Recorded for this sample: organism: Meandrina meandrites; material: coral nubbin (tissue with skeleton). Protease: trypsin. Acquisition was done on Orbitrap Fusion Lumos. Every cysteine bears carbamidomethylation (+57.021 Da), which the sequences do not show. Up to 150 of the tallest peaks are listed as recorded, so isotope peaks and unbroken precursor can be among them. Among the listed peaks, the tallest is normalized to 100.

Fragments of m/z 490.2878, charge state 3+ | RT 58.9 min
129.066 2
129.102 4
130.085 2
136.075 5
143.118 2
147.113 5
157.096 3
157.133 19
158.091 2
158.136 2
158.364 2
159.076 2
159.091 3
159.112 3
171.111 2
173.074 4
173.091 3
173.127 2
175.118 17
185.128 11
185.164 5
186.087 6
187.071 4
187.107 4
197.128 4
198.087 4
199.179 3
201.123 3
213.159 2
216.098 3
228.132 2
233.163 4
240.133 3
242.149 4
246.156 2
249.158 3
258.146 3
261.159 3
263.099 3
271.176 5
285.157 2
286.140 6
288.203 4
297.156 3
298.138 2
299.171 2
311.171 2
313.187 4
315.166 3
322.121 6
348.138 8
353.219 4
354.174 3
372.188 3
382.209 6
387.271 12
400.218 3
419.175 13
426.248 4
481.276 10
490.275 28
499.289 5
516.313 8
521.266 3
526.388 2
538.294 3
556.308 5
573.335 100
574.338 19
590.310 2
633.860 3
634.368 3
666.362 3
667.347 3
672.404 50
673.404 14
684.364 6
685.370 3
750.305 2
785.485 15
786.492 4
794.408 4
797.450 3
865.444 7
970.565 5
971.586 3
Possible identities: {"ALQSVGQIVGEVLR": "very strong, 99%"}
Molecular formula: C64H113N19O20
Precursor error: +0.4 ppm
Backbone bonds with an ion: 12 of 13
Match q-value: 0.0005
Peak annotations:
* 175.118 = y1
* 288.203 = y2
* 387.271 = y3
* 516.313 = y4
* 573.335 = y5
* 672.404 = y6
* 785.485 = y7
* 970.565 = y9
* 185.128 = b2
* 313.187 = b3
* 400.218 = b4
* 499.289 = b5
* 556.308 = b6
* 684.364 = b7
* 797.450 = b8
* 158.091 = y1-NH3
* 271.176 = y2-NH3
* 633.860 = y12-H2O++
* 382.209 = b4-H2O
* 481.276 = b5-H2O
* 538.294 = b6-H2O
* 666.362 = b7-H2O
* 667.347 = b7-NH3
* 157.133 = a2
* 129.102 = internal VG-CO
* 157.096 = internal VG
* 159.076 = internal GE-CO
* 159.112 = internal SV-CO
* 185.164 = internal IV-CO
* 186.087 = internal GQ
* 187.071 = internal GE
* 187.107 = internal SV
* 198.087 = internal QS-H2O
* 213.159 = internal IV
* 216.098 = internal QS
* 242.149 = internal LQ
* 285.157 = internal VGQ
* 286.140 = internal VGE
* 297.156 = internal QSV-H2O
* 299.171 = internal GQI
* 315.166 = internal QSV
* 372.188 = internal QSVG
* 158.136 = a2 isotope
* 574.338 = y5 isotope
* 634.368 = y12-H2O++ isotope
* 673.404 = y6 isotope
* 685.370 = b7 isotope
* 786.492 = y7 isotope